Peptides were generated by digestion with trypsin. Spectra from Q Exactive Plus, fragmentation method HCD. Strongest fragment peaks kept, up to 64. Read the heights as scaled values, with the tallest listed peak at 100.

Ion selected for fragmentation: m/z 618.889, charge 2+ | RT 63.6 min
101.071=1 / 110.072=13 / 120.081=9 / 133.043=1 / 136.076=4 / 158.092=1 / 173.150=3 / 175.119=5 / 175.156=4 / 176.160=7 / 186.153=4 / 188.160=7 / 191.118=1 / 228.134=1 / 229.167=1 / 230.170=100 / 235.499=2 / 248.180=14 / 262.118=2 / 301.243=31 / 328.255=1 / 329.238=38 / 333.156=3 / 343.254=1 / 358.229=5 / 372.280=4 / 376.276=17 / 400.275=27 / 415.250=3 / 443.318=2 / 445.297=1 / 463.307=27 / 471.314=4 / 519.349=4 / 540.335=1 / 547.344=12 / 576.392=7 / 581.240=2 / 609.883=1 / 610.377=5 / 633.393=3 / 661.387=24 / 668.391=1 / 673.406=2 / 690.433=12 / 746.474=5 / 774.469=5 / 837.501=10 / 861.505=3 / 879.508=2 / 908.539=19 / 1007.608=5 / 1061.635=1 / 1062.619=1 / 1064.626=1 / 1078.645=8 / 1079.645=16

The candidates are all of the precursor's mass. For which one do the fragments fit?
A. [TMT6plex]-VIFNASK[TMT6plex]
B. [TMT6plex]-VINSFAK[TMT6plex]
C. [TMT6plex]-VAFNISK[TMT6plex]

The peptide is [TMT6plex]-VAFNISK[TMT6plex] (C). Looking at matched b and y ions, we get 6 for A, 4 for B and 12 for C.

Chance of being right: 0.99
Fragment matches: [(120.081, "imm. F"), (228.134, "internal NI"), (230.170, "whole tag"), (262.118, "internal FN"), (301.243, "a1"), (329.238, "b1"), (333.156, "internal AFN"), (372.280, "a2"), (376.276, "y1"), (400.275, "b2"), (445.297, "y2-H2O"), (463.307, "y2"), (519.349, "a3"), (547.344, "b3"), (576.392, "y3"), (609.883, "precursor-H2O^2"), (610.377, "precursor-NH3^2"), (633.393, "a4"), (661.387, "b4"), (673.406, "y4-NH3"), (690.433, "y4"), (746.474, "a5"), (774.469, "b5"), (837.501, "y5"), (861.505, "b6"), (908.539, "y6")]